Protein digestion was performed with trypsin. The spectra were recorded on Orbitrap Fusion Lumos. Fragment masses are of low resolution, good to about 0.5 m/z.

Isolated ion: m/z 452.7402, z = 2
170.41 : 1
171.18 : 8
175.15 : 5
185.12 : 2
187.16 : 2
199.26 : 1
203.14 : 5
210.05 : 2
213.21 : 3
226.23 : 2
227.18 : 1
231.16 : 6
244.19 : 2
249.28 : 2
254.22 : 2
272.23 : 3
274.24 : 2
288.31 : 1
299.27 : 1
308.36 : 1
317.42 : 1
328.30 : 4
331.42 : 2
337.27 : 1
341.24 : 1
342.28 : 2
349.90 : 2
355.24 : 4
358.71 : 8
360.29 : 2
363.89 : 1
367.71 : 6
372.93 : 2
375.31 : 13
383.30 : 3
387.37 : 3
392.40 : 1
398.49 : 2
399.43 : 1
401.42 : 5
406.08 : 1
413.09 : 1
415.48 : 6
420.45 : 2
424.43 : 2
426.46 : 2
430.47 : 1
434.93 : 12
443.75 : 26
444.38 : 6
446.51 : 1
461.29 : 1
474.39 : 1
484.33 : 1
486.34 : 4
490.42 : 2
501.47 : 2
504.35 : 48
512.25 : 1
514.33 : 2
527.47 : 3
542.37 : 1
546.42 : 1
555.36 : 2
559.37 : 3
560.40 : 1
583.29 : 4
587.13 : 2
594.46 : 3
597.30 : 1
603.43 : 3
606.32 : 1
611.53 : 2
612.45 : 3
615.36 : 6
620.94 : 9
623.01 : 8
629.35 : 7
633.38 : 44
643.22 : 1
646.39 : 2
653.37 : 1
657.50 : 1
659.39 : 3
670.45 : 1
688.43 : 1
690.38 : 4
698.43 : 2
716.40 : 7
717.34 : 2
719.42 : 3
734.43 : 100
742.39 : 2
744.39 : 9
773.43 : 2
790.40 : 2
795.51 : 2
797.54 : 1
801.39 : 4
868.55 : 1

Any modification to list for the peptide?
No, there is none to report.

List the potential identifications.
GLTEETVR
Match confidence: secure, 99%
Could also be: -

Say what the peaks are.
175.15 (y1), 274.24 (y2), 375.31 (y3), 504.35 (y4), 633.38 (y5), 734.43 (y6), 367.71 (y6 2+), 171.18 (b2), 272.23 (b3), 486.34 (y4-H2O), 615.36 (y5-H2O), 716.40 (y6-H2O), 358.71 (y6-H2O 2+), 254.22 (b3-H2O), 383.30 (b4-H2O), 443.75 (parent-H2O 2+), 717.34 (y6-H2O isotope)

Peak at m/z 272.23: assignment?
The signal at m/z 272.23 corresponds to b3, namely the first 3 residues (GLT), charge 1+.